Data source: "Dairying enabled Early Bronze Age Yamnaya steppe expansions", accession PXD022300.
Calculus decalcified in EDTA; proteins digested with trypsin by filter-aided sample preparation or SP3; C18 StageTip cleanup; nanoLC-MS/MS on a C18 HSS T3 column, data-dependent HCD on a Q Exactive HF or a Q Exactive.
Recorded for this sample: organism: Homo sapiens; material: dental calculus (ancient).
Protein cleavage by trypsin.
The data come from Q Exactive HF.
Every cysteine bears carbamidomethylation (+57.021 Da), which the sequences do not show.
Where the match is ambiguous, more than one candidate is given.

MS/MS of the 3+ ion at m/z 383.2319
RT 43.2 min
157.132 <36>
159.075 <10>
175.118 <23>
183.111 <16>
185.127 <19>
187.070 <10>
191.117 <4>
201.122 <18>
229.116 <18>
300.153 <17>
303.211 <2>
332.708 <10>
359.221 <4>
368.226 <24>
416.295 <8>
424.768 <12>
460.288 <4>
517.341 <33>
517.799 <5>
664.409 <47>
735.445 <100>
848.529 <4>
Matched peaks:
y(1) +R: 175.118
y(2) +K: 303.211
y(3) +I: 416.295
y(4) +T: 517.341
y(5) +F: 664.409
y(5)++: 332.708
y(6) +A: 735.445
y(6)++: 368.226
y(7) +I: 848.529
y(7)++: 424.768
y(8)++ +A: 460.288
y(9)++ +D: 517.799
b(2) +LD: 229.116
b(3) +A: 300.153
y(6)-H2O++: 359.221
a(2): 201.122
internal AI-CO: 157.132
internal DA-CO: 159.075
internal AI: 185.127
internal DA: 187.070
Candidate peptides:
1. LDAIAFTIKR (99%)
Modifications: none; Formula: C53H90N14O14; Calculated monoisotopic mass: 1146.6761 Da; Share of listed intensity explained: 95%; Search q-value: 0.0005; Precursor neutral mass: 1146.674 Da; Stretches of unproven order: none